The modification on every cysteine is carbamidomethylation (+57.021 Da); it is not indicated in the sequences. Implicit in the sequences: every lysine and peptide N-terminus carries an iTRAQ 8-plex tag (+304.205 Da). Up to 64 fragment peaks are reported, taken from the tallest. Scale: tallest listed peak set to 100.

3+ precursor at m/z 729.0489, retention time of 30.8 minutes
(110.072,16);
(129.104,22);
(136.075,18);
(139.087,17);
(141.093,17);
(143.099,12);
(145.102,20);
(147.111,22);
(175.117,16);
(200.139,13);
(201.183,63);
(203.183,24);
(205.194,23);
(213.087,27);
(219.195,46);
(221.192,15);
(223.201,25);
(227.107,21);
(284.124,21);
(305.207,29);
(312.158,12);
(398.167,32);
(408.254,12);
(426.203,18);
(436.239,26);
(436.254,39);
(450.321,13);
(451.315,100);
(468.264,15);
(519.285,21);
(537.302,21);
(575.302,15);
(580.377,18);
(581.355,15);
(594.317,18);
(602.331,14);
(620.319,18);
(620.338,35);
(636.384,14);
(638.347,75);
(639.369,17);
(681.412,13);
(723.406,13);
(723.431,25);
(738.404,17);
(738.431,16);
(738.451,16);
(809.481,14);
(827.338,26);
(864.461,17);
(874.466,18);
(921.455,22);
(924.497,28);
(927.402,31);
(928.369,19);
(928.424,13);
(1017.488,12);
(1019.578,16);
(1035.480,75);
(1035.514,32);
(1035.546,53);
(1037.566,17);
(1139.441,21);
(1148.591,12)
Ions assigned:
y1+ +K	451.32
y3+ +TE	681.41
y4+ +G	738.43
y5+ +A	809.48
y6+ +D	924.50
y7+ +L	1037.57
y7++	519.29
b1+ +M	436.25
b2+ +T	537.30
b3+ +T	638.35
b5+ +PE	864.46
b6+ +G	921.46
b7+ +N	1035.51
b8+ +I	1148.59
y7-H2O+	1019.58
b3-H2O+	620.34
b7-H2O+	1017.49
a1+	408.25
int(PEG)	284.12
int(PEGN)	398.17
Possible identities: {"MTTPEGNILDAGTEK": "90%"}
Theoretical neutral mass: 2184.1558 Da | Precursor mass error: -14.1 ppm | Intensity explained: 36% | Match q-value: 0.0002 | Organism: Felis catus | Observed mass: 2184.125 Da | Stretches of unproven order: P4-E5, T13-E14

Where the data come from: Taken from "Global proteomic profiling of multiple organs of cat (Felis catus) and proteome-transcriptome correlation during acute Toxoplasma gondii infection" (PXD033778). Species: Felis catus. The sample: time: 7 days post-infection. Proteolysis was carried out with trypsin. Data acquired on TripleTOF 5600.